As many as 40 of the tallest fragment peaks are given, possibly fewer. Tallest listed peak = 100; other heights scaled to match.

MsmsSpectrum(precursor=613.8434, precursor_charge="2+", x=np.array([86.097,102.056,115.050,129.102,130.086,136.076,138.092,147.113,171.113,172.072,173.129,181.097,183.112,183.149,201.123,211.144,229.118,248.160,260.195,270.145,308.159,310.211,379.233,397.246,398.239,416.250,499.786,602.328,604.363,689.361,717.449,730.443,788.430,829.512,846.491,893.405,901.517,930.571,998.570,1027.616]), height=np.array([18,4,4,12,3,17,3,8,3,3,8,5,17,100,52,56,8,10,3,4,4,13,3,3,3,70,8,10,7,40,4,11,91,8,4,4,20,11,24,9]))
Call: EVPIVSWPATK
Confidence in the match: almost certain
Formula: C58H91N13O16; Species: Verticillium dahliae; Neutral mass: 1225.672 Da; Order taken from the database: E1-V2, P8-A9
Peak identities:
m/z 147.113: y1
m/z 248.160: y2
m/z 416.250: y4
m/z 602.328: y5
m/z 689.361: y6
m/z 788.430: y7
m/z 901.517: y8
m/z 998.570: y9
m/z 499.786: y9²⁺
m/z 229.118: b2
m/z 129.102: y1-H2O
m/z 130.086: y1-NH3
m/z 398.239: y4-H2O
m/z 308.159: b3-H2O
m/z 102.056: a1
m/z 201.123: a2
m/z 183.149: int PI-CO
m/z 211.144: int PI
m/z 270.145: int PAT
m/z 310.211: int VPI
m/z 397.246: int PIVS
m/z 86.097: imm(L/I)

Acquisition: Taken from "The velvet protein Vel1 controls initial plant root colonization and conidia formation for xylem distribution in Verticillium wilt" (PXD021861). Sampled organism(s): Verticillium dahliae JR2. Recorded for this sample: strain: JR2; material: mycelium; medium: potato dextrose medium; time: 72 h growth; extract: GFP-Trap affinity pull-down. Enzyme: trypsin. Instrument of acquisition: Q Exactive HF. Peaks come from MaxQuant's processed lists, in which most multiply charged fragments are given as 1+.